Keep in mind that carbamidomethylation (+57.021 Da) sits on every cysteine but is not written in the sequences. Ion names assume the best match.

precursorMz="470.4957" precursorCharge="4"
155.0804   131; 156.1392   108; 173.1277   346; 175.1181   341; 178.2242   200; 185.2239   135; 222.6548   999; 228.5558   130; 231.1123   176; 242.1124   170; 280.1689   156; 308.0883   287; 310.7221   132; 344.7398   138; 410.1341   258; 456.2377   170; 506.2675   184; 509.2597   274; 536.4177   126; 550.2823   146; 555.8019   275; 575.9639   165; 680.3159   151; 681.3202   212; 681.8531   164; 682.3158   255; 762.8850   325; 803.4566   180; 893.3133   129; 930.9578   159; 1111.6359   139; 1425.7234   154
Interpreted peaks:
ion	m/z
b2	155.0804
y1	175.1181
y3 2+	222.6548
b3	242.1124
y4 2+	280.1689
y15 4+	456.2377
y8 2+	506.2675
y9 2+	555.8019
y12 2+	762.8850
Top candidate: GPSLYNHVHSLDDLRR
Estimated confidence: secure, 99%
Alternative assignments: n/a
Theoretical neutral mass: 1877.9496 Da; Error: +2.2 ppm; Order not fixed by the main ion series: Y5-H7, H9-D12, L14-R15

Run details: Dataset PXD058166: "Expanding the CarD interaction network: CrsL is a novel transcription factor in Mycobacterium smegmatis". Biological source: Mycolicibacterium smegmatis. Conditions of this sample: material: cells; genotype: ApeB-FLAG; treatment: anhydrotetracycline induction; dose: 10 ng/mL anhydrotetracycline; time: stationary phase (24 h); medium: Middlebrook 7H9 with 0.2% glycerol and 0.05% Tween 80; extract: anti-FLAG immunoprecipitation eluate. The proteins underwent trypsin digestion. Tandem mass spectra were obtained on Orbitrap Fusion Lumos by means of HCD fragmentation.